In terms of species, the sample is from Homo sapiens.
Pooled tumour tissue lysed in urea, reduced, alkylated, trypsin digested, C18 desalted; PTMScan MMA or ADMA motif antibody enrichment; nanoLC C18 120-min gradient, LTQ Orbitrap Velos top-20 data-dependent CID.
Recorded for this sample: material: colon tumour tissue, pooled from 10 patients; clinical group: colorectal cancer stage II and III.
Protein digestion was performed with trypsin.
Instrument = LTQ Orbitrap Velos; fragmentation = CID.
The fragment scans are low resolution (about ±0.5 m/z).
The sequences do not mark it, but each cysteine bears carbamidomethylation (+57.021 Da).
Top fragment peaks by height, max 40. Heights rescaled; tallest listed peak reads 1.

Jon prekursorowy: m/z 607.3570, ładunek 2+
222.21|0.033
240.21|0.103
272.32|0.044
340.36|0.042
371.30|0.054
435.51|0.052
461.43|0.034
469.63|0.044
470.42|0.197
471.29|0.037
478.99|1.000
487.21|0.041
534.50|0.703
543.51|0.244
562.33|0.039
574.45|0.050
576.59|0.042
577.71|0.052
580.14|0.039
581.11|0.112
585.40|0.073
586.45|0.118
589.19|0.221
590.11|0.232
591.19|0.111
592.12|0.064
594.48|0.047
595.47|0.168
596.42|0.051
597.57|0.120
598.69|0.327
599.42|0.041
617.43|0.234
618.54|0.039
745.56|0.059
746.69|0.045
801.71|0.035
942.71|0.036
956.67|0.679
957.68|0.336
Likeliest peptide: KEPNKFVVPR, probability 99%
PTMs: none
Monoisotopic mass: 1212.6979 Da
Bonds covered: 7 of 9
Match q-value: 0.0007
Species: Oryctolagus cuniculus
Measured neutral mass: 1212.699 Da
Order not fixed by the main ion series: P3-N4, P9-R10
Ions assigned:
* 272.32 = y2
* 371.30 = y3
* 470.42 = y4
* 617.43 = y5
* 745.56 = y6
* 956.67 = y8
* 478.99 = y8++
* 543.51 = y9++
* 597.57 = b5
* 942.71 = b8
* 534.50 = y9-H2O++
* 240.21 = b2-H2O
* 598.69 = p-H2O++
* 471.29 = y4 13C
* 618.54 = y5 13C
* 957.68 = y8 13C